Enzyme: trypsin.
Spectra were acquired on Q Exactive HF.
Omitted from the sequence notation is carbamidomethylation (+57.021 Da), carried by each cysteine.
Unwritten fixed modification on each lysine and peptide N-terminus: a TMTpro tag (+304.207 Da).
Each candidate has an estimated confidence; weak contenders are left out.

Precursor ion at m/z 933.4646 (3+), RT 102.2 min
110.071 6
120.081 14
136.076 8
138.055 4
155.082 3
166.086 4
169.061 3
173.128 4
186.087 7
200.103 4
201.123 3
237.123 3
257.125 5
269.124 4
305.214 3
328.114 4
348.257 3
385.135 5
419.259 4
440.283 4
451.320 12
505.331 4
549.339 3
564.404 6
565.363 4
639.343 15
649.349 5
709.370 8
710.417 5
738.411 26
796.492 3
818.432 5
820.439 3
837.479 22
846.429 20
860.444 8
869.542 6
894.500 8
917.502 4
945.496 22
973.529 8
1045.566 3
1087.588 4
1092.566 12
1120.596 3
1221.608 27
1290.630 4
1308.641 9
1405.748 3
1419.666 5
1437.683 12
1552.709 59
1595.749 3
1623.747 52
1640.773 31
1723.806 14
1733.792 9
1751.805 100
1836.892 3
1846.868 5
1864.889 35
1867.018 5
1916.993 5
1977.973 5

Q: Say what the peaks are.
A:
- y1 +F, 166.086
- y2 +A, 237.123
- b2 +MI, 549.339
- b3 +C, 709.370
- b4 +H, 846.429
- b5 +V, 945.496
- b6 +F, 1092.566
- b7 +E, 1221.608
- b8 +S, 1308.641
- b9 +E, 1437.683
- b10 +D, 1552.709
- b11 +A, 1623.747
- b12 +Q, 1751.805
- b13 +L, 1864.889
- b14 +I, 1977.973
- b8-18, 1290.630
- b9-18, 1419.666
- b12-18, 1733.792
- b13-18, 1846.868
- a4, 818.432
- a5, 917.502
- a11, 1595.749
- a12, 1723.806
- a13, 1836.892
- SI-28 internal, 173.128
- GQ internal, 186.087
- AQ internal, 200.103
- SI internal, 201.123
- GQA internal, 257.125
- immonium H, 110.071
- immonium F, 120.081
- tag ion, 305.214

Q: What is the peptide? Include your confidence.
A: MICHVFESEDAQLIAQSIGQAF
Certainty: 99%
Competing matches: none

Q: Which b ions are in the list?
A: b2, b3, b4, b5, b6, b7, b8, b9, b10, b11, b12, b13 and b14.

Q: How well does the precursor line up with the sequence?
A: Compared with the calculated m/z (933.4653), the error amounts to -0.7 ppm.

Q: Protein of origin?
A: Amyloid-beta A4 precursor protein-binding family A member 1 (Apba1, O35430), residues 589 to 610 (shared; other genes: 1).

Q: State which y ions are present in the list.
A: y1 and y2.